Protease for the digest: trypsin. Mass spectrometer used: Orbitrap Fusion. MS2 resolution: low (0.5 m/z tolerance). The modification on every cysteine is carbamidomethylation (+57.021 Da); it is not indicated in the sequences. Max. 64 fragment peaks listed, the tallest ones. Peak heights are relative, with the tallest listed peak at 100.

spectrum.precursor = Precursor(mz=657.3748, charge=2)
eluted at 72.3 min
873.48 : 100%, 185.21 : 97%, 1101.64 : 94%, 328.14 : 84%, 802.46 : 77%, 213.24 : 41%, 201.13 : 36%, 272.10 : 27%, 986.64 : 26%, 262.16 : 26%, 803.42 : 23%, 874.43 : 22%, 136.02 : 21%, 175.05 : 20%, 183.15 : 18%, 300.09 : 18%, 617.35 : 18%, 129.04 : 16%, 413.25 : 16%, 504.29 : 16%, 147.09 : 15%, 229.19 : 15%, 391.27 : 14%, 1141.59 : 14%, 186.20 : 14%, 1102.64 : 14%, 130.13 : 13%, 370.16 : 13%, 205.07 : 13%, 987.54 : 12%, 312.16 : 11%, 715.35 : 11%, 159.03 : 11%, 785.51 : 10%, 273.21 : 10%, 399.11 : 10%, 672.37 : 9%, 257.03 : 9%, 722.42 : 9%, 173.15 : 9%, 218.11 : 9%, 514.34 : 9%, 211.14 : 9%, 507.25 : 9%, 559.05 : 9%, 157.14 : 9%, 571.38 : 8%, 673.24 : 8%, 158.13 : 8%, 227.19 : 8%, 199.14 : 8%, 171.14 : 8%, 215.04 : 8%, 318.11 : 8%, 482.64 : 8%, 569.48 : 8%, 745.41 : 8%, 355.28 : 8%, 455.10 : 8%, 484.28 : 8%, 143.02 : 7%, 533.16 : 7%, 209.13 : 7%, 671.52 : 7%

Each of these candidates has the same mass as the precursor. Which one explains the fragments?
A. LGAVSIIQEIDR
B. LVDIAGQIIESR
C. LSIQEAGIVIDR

Option B: LVDIAGQIIESR. Matching b and y ions: 2 for A, 13 for B and 4 for C.

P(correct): 0.99
Fragment annotation:
157.14  y1-H2O
175.05  y1
185.21  a2
213.24  b2
262.16  y2
328.14  b3
391.27  y3
413.25  a4
484.28  a5
504.29  y4
569.48  b6
617.35  y5
745.41  y6
802.46  y7
803.42  y7 iso1
873.48  y8
874.43  y8 iso1
986.64  y9
987.54  y9 iso1
1101.64  y10
1102.64  y10 iso1